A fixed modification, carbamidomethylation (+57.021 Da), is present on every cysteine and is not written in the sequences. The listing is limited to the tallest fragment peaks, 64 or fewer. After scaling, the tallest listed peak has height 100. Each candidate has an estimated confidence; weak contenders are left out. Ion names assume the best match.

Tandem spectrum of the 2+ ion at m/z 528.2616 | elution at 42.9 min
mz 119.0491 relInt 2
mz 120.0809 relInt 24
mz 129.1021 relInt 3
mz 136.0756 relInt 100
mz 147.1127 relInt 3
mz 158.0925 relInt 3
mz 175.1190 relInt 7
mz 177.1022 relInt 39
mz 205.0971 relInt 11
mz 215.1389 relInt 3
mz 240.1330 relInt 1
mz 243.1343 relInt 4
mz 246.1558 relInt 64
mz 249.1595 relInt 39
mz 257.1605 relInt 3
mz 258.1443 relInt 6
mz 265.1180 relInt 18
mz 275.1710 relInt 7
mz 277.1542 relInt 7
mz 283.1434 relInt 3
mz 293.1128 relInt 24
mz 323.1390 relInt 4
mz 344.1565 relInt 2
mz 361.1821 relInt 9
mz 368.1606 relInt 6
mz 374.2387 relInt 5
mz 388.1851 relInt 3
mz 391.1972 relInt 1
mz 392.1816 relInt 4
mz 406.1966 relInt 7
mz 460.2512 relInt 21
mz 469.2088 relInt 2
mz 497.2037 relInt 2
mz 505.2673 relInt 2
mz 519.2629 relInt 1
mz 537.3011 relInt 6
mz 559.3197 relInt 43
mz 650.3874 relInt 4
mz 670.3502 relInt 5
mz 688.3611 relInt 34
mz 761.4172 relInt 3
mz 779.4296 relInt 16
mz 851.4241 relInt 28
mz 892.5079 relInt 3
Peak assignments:
120.0809  F immonium
136.0756  Y immonium
158.0925  y1-NH3
175.1190  y1
177.1022  a2
205.0971  b2
246.1558  y2
265.1180  internal-YE-CO
293.1128  internal-YE
344.1565  y3-NH3
361.1821  y3
368.1606  b3
392.1816  internal-YEV
460.2512  y4
469.2088  a4
497.2037  b4
559.3197  y5
670.3502  y6-H2O
688.3611  y6
851.4241  y7
Ranked matches:
1. GFYEVVDAR, 99%
Molecular formula: C48H70N12O15 | Calculated monoisotopic mass: 1054.5084 Da | Intensity explained: 77% | Backbone bonds with an ion: 7 of 8 | Organism: Homo sapiens | Precursor neutral mass: 1054.509 Da | Order not shown by the fragments: G1-F2

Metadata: The sample was taken from Homo sapiens. Proteolytic enzyme: trypsin. The fragments were produced by HCD.